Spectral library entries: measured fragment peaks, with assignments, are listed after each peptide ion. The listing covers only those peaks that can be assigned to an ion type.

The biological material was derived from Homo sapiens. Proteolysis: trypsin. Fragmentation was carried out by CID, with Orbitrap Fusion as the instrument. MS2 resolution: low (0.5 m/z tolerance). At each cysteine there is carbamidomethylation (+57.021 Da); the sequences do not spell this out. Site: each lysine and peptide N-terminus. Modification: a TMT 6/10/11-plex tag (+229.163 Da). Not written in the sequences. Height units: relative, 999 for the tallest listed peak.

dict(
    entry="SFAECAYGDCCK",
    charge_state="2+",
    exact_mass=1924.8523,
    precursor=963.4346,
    mzs=[664.38, 696.50, 824.42, 868.43, 1031.43, 1058.63, 1102.53, 1230.57, 1231.51, 1262.63, 1391.66, 1609.78],
    intensities=[300, 999, 377, 809, 428, 429, 297, 696, 465, 516, 240, 196],
    ion=["b4", "y3 or y9 2+", "b5", "y5", "y6", "b7", "y7", "b9", "b9 13C", "y8", "y9", "y11"]
)
How sure: almost certain

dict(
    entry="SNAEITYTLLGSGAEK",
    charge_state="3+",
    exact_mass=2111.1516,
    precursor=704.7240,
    mzs=[376.28, 505.31, 506.33, 558.46, 633.44, 685.07, 726.49, 731.47, 732.58, 740.68, 744.49, 745.45, 795.58, 804.66, 860.21, 868.94],
    intensities=[607, 699, 245, 252, 974, 999, 210, 285, 412, 812, 665, 246, 203, 702, 223, 405],
    ion=["y1", "y2", "y2 13C", "y3-H2O", "y4", "y11 2+", "b5-H2O", "b12-H2O 2+", "y12-H2O 2+", "b12 2+", "b5", "b5 13C", "b14-H2O 2+", "b14 2+", "b15-H2O 2+", "b15 2+"]
)
How sure: almost certain

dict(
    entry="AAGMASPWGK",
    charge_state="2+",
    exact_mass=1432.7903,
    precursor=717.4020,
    mzs=[301.18, 372.26, 376.20, 429.35, 433.34, 560.42, 561.36, 603.40, 631.37, 632.41, 699.48, 700.46, 708.52, 803.53, 804.54, 874.59, 875.54, 1001.60, 1058.68, 1062.57, 1063.61, 1133.62, 1134.60],
    intensities=[270, 275, 282, 287, 573, 765, 195, 184, 999, 354, 193, 298, 423, 736, 203, 491, 228, 185, 165, 460, 254, 428, 239],
    ion=["b1", "b2", "y1", "b3", "y2", "b4", "b4 13C", "a5", "b5", "b5 13C", "y4-NH3", "b6-H2O", "precursor-H2O 2+", "y5", "y5 13C", "y6", "y6 13C", "b8", "b9", "y8", "y8 13C", "y9", "y9 13C"]
)
How sure: almost certain

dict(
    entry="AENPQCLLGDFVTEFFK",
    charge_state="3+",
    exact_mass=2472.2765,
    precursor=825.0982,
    mzs=[376.33, 377.30, 521.99, 523.36, 524.33, 544.36, 578.53, 664.55, 670.47, 671.50, 738.06, 787.63, 799.50, 800.52, 838.25, 893.70, 900.50, 901.55, 902.68, 975.85, 999.58, 1049.77, 1155.65, 1156.69],
    intensities=[392, 65, 119, 470, 117, 77, 191, 149, 407, 145, 495, 999, 231, 130, 167, 809, 350, 164, 175, 303, 68, 517, 137, 105],
    ion=["y1", "y1 13C", "b7 2+", "y2", "y2 13C", "b3", "b8 2+", "b10 2+", "y3", "y3 13C", "b11 2+", "b12 2+", "y4", "y4 13C", "b13 2+", "b14-H2O 2+", "y5", "y5 13C", "b14 2+", "b15 2+", "y6", "b16 2+", "b8", "b8 13C"]
)
How sure: almost certain

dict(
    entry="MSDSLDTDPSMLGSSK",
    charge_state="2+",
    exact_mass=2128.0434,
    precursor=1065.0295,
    mzs=[448.24, 550.42, 563.32, 607.44, 650.35, 720.63, 763.44, 851.56, 878.42, 879.40, 979.49, 1017.56, 1035.60, 1036.58, 1056.13, 1076.50, 1094.55, 1095.53, 1150.62, 1251.67, 1252.72, 1366.73, 1409.71, 1522.73, 1566.84, 1567.71, 1768.83],
    intensities=[22, 24, 149, 58, 33, 52, 34, 28, 267, 58, 27, 50, 999, 189, 24, 39, 795, 201, 43, 185, 60, 53, 37, 30, 101, 43, 18],
    ion=["b2", "y3", "b3", "y4", "b4", "y5", "b5", "y6", "b6", "b6 13C", "b7", "y8-H2O", "y8", "y8 13C", "precursor-H2O 2+", "b8-H2O", "b8", "b8 13C", "y9", "y10", "y10 13C", "y11", "b11", "b12", "y13", "y13 13C", "y15"]
)
How sure: almost certain

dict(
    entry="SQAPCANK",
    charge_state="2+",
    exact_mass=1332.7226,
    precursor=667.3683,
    mzs=[376.26, 445.26, 488.34, 490.31, 516.32, 517.36, 561.50, 658.71, 818.46, 819.50, 844.43, 845.47, 889.54, 890.50, 958.58, 1000.54],
    intensities=[254, 288, 181, 79, 658, 98, 91, 519, 999, 392, 129, 86, 202, 106, 118, 86],
    ion=["y1", "b2", "a3", "y2", "b3", "b3 13C", "y3", "precursor-H2O 2+", "y5", "y5 13C", "b6", "b6 13C", "y6", "y6 13C", "b7", "y7-NH3"]
)
How sure: almost certain